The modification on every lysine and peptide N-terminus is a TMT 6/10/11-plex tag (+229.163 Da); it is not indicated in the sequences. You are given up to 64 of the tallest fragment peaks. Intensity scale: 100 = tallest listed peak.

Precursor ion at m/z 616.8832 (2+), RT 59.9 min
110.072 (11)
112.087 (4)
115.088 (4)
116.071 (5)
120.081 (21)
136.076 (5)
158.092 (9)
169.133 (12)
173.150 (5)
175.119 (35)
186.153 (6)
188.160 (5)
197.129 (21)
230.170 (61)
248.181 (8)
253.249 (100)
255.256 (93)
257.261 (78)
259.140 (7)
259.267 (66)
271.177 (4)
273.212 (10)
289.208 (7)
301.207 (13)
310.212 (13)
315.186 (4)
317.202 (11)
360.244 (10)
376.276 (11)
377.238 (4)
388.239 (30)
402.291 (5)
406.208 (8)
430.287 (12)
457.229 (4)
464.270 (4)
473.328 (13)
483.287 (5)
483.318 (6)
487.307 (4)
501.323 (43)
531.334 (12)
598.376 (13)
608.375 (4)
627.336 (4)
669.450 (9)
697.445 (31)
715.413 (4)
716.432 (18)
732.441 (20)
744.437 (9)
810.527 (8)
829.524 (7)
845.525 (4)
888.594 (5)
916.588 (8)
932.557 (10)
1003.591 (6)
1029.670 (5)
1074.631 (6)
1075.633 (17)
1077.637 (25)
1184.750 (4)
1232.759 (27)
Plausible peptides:
- ASIPVIFTR: very strong
Theoretical neutral mass: 1231.7491 Da | Error: +2.2 ppm | From protein: Nicotinamidase 2 (KIW84_063161, A0A9D4W6Y5) | Protein positions: 70-78 | Measured neutral mass: 1231.752 Da | Order not shown by the fragments: F7-T8
Peaks accounted for: y1 (175.12) | y6 (732.44) | y7 (845.53) | y8 (932.56) | b1 (301.21) | b2 (388.24) | b3 (501.32) | b4 (598.38) | b5 (697.45) | b6 (810.53) | y1-17 (158.09) | y2-17 (259.14) | y3-17 (406.21) | y6-17 (715.41) | b3-18 (483.32) | a1 (273.21) | a2 (360.24) | a3 (473.33) | a5 (669.45) | p-17^2 (608.38) | p (1232.76) | int(IPV) (310.21) | immonium R-17 (112.09) | immonium F (120.08) | cleaved tag (230.17)

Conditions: Taxon: Lathyrus oleraceus subsp. oleraceus. Yellow pea seeds were treated with radio frequency processing and the protein isolate was analysed by TMT-labelled global proteomics. Runs are fractions of two TMT plexes; the mixed conditions are labelled within each run. The sample: material: seed protein isolate. Peptides were generated by digestion with trypsin. Spectra were acquired on Q Exactive.